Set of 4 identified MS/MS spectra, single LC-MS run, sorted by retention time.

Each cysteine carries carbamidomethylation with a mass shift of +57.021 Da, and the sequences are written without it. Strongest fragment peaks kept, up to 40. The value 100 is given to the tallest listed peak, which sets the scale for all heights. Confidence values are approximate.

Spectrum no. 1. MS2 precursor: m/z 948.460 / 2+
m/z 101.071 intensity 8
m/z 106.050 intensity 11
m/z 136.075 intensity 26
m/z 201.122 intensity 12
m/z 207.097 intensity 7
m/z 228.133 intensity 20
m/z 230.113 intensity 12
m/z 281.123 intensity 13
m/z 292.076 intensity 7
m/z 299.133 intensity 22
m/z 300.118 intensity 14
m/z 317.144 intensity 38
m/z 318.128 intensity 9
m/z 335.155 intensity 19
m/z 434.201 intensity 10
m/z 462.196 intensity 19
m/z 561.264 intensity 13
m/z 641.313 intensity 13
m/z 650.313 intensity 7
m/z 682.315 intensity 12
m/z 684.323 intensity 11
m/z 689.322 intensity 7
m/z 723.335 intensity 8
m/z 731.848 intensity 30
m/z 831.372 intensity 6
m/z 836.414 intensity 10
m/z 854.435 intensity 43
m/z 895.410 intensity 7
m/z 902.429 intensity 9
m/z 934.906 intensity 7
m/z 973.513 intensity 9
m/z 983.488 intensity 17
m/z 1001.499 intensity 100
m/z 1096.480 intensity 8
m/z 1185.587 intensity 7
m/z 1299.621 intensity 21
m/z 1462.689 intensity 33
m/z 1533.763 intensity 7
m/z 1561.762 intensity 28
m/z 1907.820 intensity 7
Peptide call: VTSTGHTGLFPSNYVQTS
Confidence: very strong
Fragment ions: 101.071 is imm(Q), 106.050 is y1, 136.075 is imm(Y), 201.122 is b2, 207.097 is y2, 228.133 is int VQ, 230.113 is int QT, 281.123 is int PSN-H2O, 299.133 is int PSN, 317.144 is y3-H2O, 318.128 is y3-NH3, 335.155 is y3, 462.196 is int PSNY, 561.264 is int PSNYV, 641.313 is b13-H2O 2+, 650.313 is b13 2+, 684.323 is b7, 689.322 is int PSNYVQ, 723.335 is b8-H2O, 731.848 is b14 2+, 836.414 is b9-H2O, 854.435 is b9, 895.410 is y8, 983.488 is b10-H2O, 1001.499 is b10, 1185.587 is b12, 1299.621 is b13, 1462.689 is b14, 1533.763 is a15, 1561.762 is b15

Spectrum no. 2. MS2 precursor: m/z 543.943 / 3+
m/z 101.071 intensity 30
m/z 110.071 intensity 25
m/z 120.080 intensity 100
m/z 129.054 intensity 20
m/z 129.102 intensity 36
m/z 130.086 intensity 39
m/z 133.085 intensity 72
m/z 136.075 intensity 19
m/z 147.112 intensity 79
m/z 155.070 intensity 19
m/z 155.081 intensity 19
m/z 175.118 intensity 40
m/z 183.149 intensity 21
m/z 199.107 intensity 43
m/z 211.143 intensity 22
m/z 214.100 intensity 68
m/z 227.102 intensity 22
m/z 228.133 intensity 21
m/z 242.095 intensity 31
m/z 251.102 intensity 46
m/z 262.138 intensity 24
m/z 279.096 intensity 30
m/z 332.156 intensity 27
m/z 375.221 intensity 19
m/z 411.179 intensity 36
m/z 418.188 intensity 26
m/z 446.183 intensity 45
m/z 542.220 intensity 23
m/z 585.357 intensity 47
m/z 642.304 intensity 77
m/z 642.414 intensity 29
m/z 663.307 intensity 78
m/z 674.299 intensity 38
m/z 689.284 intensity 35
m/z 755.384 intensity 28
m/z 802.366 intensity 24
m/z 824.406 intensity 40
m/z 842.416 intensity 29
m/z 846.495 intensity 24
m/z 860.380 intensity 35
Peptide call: CLHMFLQDPIIDK
Confidence: very strong
Fragment ions: 101.071 is imm(Q), 110.071 is imm(H), 120.080 is imm(F), 129.102 is y1-H2O, 130.086 is y1-NH3, 147.112 is y1, 262.138 is y2, 375.221 is y3, 411.179 is b3, 542.220 is b4, 585.357 is y5, 689.284 is b5, 802.366 is b6

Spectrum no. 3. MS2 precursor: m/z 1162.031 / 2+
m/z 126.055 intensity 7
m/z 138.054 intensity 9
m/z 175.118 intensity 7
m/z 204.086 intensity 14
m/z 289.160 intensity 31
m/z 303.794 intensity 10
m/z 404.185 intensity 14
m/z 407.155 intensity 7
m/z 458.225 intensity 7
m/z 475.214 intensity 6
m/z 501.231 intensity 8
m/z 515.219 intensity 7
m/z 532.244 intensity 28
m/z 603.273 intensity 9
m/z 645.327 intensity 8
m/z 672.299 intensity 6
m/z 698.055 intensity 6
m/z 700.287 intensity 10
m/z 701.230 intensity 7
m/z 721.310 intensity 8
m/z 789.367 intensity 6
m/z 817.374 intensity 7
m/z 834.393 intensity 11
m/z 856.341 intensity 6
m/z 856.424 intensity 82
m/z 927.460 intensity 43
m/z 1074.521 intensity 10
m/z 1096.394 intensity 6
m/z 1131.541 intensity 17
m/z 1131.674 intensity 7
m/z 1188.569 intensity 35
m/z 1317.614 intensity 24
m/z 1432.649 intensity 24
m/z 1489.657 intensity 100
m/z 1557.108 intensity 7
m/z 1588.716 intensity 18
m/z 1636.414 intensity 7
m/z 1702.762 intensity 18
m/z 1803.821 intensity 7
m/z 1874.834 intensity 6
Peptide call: YGIDATNVGDEGGFAPNIQDNR
Confidence: very strong
Fragment ions: 175.118 is y1, 289.160 is y2, 404.185 is y3, 515.219 is y4-NH3, 532.244 is y4, 603.273 is b6-H2O, 645.327 is y5, 817.374 is b8-NH3, 834.393 is b8, 856.424 is y7, 927.460 is y8, 1074.521 is y9, 1131.541 is y10, 1188.569 is y11, 1317.614 is y12, 1432.649 is y13, 1489.657 is y14, 1588.716 is y15, 1702.762 is y16, 1803.821 is y17, 1874.834 is y18

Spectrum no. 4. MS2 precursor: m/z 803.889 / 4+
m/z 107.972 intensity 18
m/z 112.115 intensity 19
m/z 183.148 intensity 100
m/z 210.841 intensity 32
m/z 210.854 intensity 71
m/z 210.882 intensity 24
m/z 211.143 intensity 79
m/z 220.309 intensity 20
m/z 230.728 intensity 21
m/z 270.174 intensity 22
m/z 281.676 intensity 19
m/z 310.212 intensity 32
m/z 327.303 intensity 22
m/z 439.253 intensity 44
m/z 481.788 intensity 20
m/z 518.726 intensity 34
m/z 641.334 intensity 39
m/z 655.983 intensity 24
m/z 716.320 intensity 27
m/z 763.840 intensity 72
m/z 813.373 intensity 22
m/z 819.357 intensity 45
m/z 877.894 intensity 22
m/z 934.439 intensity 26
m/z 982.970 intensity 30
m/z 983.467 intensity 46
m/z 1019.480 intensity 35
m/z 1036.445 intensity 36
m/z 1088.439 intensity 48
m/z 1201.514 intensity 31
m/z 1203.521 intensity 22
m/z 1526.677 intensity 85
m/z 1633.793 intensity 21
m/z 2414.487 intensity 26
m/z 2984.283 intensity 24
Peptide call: YATICQQNGIVPIVEPEVLCDGDHSLER
Confidence: strong
Fragment ions: 310.212 is int IVP, 439.253 is int PIVE, 641.334 is y5, 763.840 is y13 2+, 813.373 is y7, 819.357 is y14-H2O 2+, 877.894 is y15 2+, 934.439 is y16 2+, 982.970 is y17 2+, 983.467 is y17 2+ 13C, 1036.445 is b9, 1088.439 is y9, 1201.514 is y10, 1526.677 is y13

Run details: Sample: Actinia fragacea. Proteolysis was carried out with trypsin. The spectra were recorded on Q Exactive HF.